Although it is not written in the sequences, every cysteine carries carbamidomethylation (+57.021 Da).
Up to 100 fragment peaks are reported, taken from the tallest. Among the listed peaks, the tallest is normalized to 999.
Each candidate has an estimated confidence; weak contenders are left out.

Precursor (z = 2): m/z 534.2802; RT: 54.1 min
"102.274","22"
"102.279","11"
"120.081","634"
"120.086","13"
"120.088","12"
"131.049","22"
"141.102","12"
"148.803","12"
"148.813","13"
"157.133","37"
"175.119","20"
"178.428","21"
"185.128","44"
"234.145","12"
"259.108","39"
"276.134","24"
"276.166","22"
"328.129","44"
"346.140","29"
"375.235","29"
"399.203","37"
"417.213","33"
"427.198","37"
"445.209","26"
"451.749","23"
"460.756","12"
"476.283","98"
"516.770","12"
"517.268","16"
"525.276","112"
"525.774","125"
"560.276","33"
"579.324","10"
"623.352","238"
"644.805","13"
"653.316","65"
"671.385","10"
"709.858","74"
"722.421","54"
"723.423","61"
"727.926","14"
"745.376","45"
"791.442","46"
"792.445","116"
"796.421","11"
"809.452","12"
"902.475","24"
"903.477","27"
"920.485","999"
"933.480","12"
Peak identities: y1 = 175.119, y2 = 276.166, y3 = 375.235, y4 = 476.283, y5 = 623.352, y6 = 722.421, y7 = 809.452, y8 = 920.485, b2 = 259.108, b3 = 346.140, b4 = 445.209, y7-H2O = 791.442, y8-H2O = 902.475, b3-H2O = 328.129, b4-H2O = 427.198, a4 = 417.213, precursor-H2O²⁺ = 525.276, immonium F = 120.081, precursor-H2O²⁺+i = 525.774, y8-H2O+i = 903.477
Proposed peptides: {"FQ(-nh3)SVFTVTR": 0.75}

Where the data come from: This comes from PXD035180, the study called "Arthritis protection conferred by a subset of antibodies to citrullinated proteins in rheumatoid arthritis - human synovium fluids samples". The sample was taken from Homo sapiens. Immunoprecipitated proteins in 2 M urea, reduced with DTT, alkylated with iodoacetamide, digested with LysC then trypsin, C18 desalted. Label-free nanoLC 80 min gradient on Orbitrap Fusion Lumos. Sample conditions: material: synovial fluid, immunoprecipitated; clinical group: rheumatoid arthritis. Digestion of the proteins employed trypsin. Instrument used: Orbitrap Fusion Lumos. Fragmentation used: HCD.